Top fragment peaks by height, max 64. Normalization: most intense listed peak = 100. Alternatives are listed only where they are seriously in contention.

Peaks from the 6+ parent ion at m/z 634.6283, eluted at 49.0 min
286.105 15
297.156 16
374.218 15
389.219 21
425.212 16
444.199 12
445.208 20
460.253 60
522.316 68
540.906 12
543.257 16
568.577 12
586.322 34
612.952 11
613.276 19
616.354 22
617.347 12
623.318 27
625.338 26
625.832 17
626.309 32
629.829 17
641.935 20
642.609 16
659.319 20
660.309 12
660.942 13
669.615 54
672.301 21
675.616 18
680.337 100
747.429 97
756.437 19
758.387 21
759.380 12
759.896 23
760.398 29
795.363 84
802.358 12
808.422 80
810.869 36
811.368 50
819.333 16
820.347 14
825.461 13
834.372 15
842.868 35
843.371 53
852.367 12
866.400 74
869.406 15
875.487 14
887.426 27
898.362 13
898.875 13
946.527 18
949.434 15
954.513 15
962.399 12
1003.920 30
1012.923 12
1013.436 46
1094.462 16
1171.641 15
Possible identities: {"SSEPVREDSSGM(+15.99)HHENQTYPPYSPQAQPQPIHR": "90%"}
Mods: oxidation on M12; Monoisotopic mass: 3801.7190 Da; Error: +1.9 ppm; Explained intensity: 34%; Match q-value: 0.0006; From protein: Tight junction protein 1 (TJP1, Q07157); Residues: 877-909; Taxon: Homo sapiens; Observed mass: 3801.726 Da
Fragment annotation: 522.316 -> y4 | 747.429 -> y6 | 374.218 -> y6++ | 875.487 -> y7 | 946.527 -> y8 | 1171.641 -> y10 | 586.322 -> y10++ | 759.896 -> y13++ | 808.422 -> y14++ | 898.362 -> b16++ | 962.399 -> b17++ | 641.935 -> b17+++ | 1012.923 -> b18++ | 675.616 -> b18+++ | 1094.462 -> b19++ | 286.105 -> b3-H2O | 1003.920 -> b18-H2O++ | 297.156 -> int. PQA | 425.212 -> int. PQAQ | 445.208 -> int. PPYS | 760.398 -> y13++ isotope

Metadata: Biological source: Homo sapiens. Recorded for this sample: material: anti-Flag immunoprecipitate from whole-cell lysate; extract: Flag affinity pull-down, SDS-PAGE gel bands. Digested with trypsin. Instrument used: Q Exactive HF. Fragmentation used: HCD.